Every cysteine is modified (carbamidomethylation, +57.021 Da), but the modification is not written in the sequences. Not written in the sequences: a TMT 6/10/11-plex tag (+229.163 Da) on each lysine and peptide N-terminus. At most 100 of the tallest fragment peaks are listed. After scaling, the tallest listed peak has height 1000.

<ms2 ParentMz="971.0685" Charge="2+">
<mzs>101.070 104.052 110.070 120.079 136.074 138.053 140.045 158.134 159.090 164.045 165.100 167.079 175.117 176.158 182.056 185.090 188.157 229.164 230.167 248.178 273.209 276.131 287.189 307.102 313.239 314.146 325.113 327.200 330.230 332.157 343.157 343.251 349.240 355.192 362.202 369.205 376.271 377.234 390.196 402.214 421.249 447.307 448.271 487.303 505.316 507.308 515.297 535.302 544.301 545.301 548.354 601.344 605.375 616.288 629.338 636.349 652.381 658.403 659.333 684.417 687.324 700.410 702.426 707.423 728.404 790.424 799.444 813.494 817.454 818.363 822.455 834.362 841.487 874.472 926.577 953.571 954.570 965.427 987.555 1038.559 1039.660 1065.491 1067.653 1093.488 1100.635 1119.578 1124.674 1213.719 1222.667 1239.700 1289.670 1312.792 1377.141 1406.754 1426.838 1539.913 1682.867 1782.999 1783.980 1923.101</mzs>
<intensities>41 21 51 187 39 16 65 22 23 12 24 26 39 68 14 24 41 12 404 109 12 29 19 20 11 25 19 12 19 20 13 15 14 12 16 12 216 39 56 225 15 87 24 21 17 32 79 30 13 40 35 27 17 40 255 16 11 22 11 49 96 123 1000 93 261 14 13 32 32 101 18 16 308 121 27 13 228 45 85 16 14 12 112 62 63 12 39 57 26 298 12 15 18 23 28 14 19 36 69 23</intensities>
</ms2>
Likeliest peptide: GDINVLLLGDPGTAK
Confidence: 99%
Also possible: nothing close
Mass error: -6.4 ppm
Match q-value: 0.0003
Protein: DNA replication licensing factor MCM5 (NEMVEDRAFT_v1g238608, A7RIT1)
Residues: 369-383
Order not shown by the fragments: none
Labelled peaks: 230.167 tag ion; 287.189 b1; 327.200 int(INV); 343.157 int(DIN); 376.271 y1; 402.214 b2; 447.307 y2; 487.303 a3; 515.297 b3; 548.354 y3; 601.344 a4; 605.375 y4; 629.338 b4; 684.417 y5-H2O; 700.410 a5; 702.426 y5; 728.404 b5; 799.444 y6-H2O; 813.494 a6; 817.454 y6; 841.487 b6; 874.472 y7; 926.577 a7; 954.570 b7; 987.555 y8; 1039.660 a8; 1067.653 b8; 1100.635 y9; 1124.674 b9; 1213.719 y10; 1222.667 b10-NH3; 1239.700 b10; 1312.792 y11; 1426.838 y12; 1539.913 y13

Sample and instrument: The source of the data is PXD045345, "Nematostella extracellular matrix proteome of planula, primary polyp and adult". The sample material stems from Nematostella vectensis. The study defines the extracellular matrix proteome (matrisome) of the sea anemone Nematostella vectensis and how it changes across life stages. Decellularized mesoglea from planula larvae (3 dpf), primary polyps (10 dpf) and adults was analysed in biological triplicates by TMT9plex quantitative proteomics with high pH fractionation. Recorded for this sample: material: decellularized mesoglea (extracellular matrix). The sample was digested using trypsin. The spectra were recorded on Q Exactive.